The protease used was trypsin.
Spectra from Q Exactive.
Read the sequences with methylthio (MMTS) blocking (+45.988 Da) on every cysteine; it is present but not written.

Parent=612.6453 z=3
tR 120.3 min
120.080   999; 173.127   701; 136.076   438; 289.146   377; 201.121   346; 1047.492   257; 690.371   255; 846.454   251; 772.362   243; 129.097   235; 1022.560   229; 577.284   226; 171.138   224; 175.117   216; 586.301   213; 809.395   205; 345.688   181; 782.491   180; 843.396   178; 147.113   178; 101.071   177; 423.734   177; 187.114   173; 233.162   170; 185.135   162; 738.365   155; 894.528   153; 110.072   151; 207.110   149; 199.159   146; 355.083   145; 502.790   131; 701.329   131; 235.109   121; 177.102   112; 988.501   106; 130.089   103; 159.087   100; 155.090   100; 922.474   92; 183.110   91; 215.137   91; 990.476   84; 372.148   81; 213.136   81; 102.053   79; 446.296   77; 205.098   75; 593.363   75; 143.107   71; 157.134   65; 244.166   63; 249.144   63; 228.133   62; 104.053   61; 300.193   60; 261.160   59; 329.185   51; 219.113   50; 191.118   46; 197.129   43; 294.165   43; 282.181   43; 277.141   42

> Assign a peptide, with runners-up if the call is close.
HRPADLVGFAADYFTR (confidence 0.99)

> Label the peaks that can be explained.
110.072 [H immonium], 120.080 [F immonium], 136.076 [Y immonium], 175.117 [y1], 177.102 [internal GF-28], 191.118 [internal FA-28], 205.098 [internal GF], 219.113 [internal FA], 277.141 [b2-17], 289.146 [b5^2], 294.165 [b2], 345.688 [b6^2], 423.734 [b8^2], 577.284 [b5], 586.301 [y4], 690.371 [b6], 701.329 [y5], 772.362 [y6], 843.396 [y7], 846.454 [b8], 990.476 [y8], 1047.492 [y9]

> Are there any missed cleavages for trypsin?
No.

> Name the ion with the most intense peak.
Assignment for m/z 120.080: F immonium, i.e. the immonium ion of phenylalanine.

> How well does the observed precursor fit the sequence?
We calculate m/z 612.6444, so the error is +1.4 ppm.

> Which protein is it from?
cAMP-dependent protein kinase type II regulatory subunit (PRKAR2A, A0A8V0Z8R3), residues 23 to 38.